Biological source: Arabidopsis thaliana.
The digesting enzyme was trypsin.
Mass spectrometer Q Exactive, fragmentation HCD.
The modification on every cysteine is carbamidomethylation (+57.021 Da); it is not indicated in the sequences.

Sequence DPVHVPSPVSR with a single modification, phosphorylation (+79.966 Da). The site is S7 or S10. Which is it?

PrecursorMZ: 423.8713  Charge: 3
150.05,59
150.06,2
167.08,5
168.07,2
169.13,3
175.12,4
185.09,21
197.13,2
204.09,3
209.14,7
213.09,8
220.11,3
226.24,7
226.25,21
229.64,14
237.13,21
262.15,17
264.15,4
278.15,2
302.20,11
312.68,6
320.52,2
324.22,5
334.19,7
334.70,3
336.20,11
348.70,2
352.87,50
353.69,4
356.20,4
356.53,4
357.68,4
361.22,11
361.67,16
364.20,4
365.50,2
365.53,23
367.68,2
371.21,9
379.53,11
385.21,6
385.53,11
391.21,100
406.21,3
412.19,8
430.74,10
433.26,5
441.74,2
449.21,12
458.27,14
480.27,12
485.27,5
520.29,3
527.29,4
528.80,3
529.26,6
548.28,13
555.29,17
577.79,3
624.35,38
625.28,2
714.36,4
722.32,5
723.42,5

Answer: S7 (DPVHVPS[Phospho]PVSR). A fit to y(4)++ at 229.64, y(2) at 262.15 and y(4) at 458.27 is obtained with S7 and not with S10.

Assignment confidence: 0.99
Peak identities:
m/z 169.13: PV-CO internal
m/z 175.12: y(1)
m/z 185.09: a(2)
m/z 197.13: PV internal
m/z 209.14: VH-CO internal
m/z 213.09: b(2)
m/z 229.64: y(4)++
m/z 237.13: VH internal
m/z 262.15: y(2)
m/z 264.15: y(5)-H3PO4++
m/z 312.68: y(6)-H3PO4++
m/z 334.19: PVH internal
m/z 336.20: VHV internal
m/z 357.68: b(7)-H3PO4++
m/z 361.22: y(3)
m/z 361.67: y(6)++
m/z 391.21: precursor-H3PO4+++
m/z 406.21: b(8)-H3PO4++
m/z 430.74: y(8)-H3PO4++
m/z 433.26: PVHV internal
m/z 449.21: b(4)
m/z 458.27: y(4)
m/z 480.27: y(9)-H3PO4++
m/z 520.29: a(5)
m/z 527.29: y(5)-H3PO4
m/z 528.80: y(10)-H3PO4++
m/z 529.26: y(9)++
m/z 548.28: b(5)
m/z 577.79: y(10)++
m/z 624.35: y(6)-H3PO4
m/z 714.36: b(7)-H3PO4
m/z 722.32: y(6)
m/z 723.42: y(7)-H3PO4